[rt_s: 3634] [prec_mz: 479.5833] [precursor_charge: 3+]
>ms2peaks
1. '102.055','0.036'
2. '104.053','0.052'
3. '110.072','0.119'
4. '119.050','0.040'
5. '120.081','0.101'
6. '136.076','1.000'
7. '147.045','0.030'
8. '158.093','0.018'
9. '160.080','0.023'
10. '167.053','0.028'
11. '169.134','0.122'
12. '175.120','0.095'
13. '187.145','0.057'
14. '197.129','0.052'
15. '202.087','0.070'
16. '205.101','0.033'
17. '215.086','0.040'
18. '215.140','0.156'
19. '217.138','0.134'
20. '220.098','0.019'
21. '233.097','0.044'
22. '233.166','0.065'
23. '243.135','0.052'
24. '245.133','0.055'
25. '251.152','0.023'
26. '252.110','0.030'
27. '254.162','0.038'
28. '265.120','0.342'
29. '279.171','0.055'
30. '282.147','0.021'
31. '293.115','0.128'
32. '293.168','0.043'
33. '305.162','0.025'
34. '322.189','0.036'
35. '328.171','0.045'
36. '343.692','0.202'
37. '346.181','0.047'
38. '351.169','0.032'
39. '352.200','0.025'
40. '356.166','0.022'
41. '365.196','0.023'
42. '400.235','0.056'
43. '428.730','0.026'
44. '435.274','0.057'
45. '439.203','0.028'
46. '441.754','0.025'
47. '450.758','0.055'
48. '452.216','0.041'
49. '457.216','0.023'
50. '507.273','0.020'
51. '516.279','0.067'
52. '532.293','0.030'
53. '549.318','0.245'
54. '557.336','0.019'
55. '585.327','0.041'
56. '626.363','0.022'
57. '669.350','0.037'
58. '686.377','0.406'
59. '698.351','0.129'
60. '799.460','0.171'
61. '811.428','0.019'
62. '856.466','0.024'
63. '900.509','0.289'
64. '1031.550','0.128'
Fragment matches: 175.120: y1; 322.189: y2; 435.274: y3; 549.318: y4; 686.377: y5; 343.692: y5^2+; 799.460: y6; 400.235: y6^2+; 900.509: y7; 450.758: y7^2+; 1031.550: y8; 516.279: y8^2+; 293.115: b2; 158.093: y1-NH3; 305.162: y2-NH3; 532.293: y4-NH3; 669.350: y5-NH3; 441.754: y7-H2O^2+; 507.273: y8-H2O^2+; 265.120: a2; 187.145: internal-TI-CO; 197.129: internal-TI-H2O; 205.101: internal-MT-CO; 215.086: internal-MT-H2O; 215.140: internal-TI; 217.138: internal-IM-CO; 233.097: internal-MT; 243.135: internal-EI; 245.133: internal-IM; 251.152: internal-IH; 252.110: internal-HN; 328.171: internal-IMT-H2O; 346.181: internal-IMT; 352.200: internal-TIH; 365.196: internal-IHN; 102.055: immonium E; 104.053: immonium M; 110.072: immonium H; 120.081: immonium F; 136.076: immonium Y
Candidates, best first:
#1 YEIMTIHNLFR - very strong
Mods: none; Formula: C66H101N17O17S; Calculated mass: 1435.7282 Da; Precursor error: -0.1 ppm; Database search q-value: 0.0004; Organism: Zalophus californianus

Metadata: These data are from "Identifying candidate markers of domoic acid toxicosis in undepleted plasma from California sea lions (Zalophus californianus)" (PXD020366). The analysed material came from Zalophus californianus. Sample conditions: material: plasma, undepleted. enzyme=trypsin. Spectra were acquired on Orbitrap Fusion Lumos.